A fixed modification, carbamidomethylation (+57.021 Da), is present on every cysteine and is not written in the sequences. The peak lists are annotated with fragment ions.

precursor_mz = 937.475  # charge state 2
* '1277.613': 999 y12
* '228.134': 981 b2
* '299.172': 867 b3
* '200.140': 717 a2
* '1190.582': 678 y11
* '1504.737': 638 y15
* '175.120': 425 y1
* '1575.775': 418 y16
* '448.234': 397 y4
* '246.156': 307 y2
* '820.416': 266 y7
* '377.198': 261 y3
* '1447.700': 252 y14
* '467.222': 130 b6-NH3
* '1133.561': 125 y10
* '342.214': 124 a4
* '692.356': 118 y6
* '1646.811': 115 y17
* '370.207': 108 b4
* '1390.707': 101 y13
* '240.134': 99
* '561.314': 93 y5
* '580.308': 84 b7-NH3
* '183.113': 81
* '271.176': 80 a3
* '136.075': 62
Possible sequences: {"NLAAGGLSGGQQQMLAMAR": "high"}
Mods: none
Molecular formula: C76H132N26O25S2
Calculated monoisotopic mass: 1872.9298 Da
Backbone bonds with an ion: 15 of 18
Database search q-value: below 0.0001
Protein match: Amino acid/amide ABC transporter ATP-binding protein 2, HAAT family (Pden_4793, A1BBG0)
Position in protein: 128-146
Observed mass: 1872.935 Da
Order taken from the database: N1-L2, G10-Q12

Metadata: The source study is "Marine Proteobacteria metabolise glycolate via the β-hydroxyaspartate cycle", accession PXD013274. This sample is of Paracoccus denitrificans PD1222 origin. Conditions of this sample: strain: PD1222; material: cells; time: mid-exponential phase; extract: SDS lysate, tryptic peptides (SP3). Protein cleavage by trypsin. Instrument of acquisition: Q Exactive.